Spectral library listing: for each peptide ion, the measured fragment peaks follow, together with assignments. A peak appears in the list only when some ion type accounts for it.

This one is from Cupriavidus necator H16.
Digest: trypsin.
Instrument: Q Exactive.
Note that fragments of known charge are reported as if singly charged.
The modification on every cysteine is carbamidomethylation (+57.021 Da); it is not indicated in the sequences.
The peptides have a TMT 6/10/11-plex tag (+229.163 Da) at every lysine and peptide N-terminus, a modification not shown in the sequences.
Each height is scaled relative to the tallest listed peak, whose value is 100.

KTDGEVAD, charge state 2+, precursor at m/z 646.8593
<pre>
134.045, int 4 y1
171.113, int 4 int VA
205.083, int 5 y2
230.171, int 46 tag ion
803.506, int 53 b3
860.527, int 7 b4
961.575, int 43 a5
989.570, int 100 b5
1060.645, int 21 a6
1088.639, int 35 b6
1159.676, int 15 b7
</pre>
Certainty: high

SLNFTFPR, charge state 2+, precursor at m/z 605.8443
<pre>
112.088, int 6 immonium R-NH3
120.082, int 33 immonium F
158.093, int 6 y1-NH3
175.120, int 17 y1
230.171, int 55 tag ion
255.146, int 24 y2-NH3
317.204, int 9 b1
402.215, int 4 y3-NH3
419.241, int 4 y3
430.287, int 4 b2
544.331, int 17 b3
663.405, int 5 a4
691.398, int 11 b4
774.436, int 7 b5-H2O
792.446, int 16 b5
894.485, int 5 y7
911.521, int 4 a6
939.514, int 6 b6
1210.682, int 100 p
</pre>
Certainty: very high

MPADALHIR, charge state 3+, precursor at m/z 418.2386
<pre>
104.054, int 15 immonium M
110.072, int 94 immonium H
112.088, int 7 immonium R-NH3
158.093, int 11 y1-NH3
175.120, int 78 y1
213.136, int 56 y3^2
223.157, int 20 int LH-CO
230.171, int 79 tag ion
251.152, int 26 int LH
271.177, int 11 y2-NH3
284.126, int 9 int PAD
288.205, int 42 y2
333.217, int 21 a1
361.212, int 100 b1
408.237, int 14 y3-NH3
425.264, int 74 y3
529.303, int 23 b3
538.348, int 36 y4
609.384, int 18 y5
644.329, int 98 b4
715.366, int 29 b5
724.412, int 15 y6
</pre>
Certainty: very high

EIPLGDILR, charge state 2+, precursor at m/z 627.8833
<pre>
102.056, int 10 immonium E
112.088, int 4 immonium R-NH3
158.093, int 8 y1-NH3
175.120, int 42 y1
230.171, int 53 tag ion
271.178, int 8 y2-NH3
288.205, int 4 y2
331.219, int 10 a1
359.214, int 44 b1
383.194, int 10 int PLGD
401.288, int 30 y3
444.304, int 11 a2
472.298, int 28 b2
783.473, int 21 y7
854.483, int 35 b6
896.557, int 12 y8
967.567, int 6 b7
1254.767, int 100 p
</pre>
Certainty: very high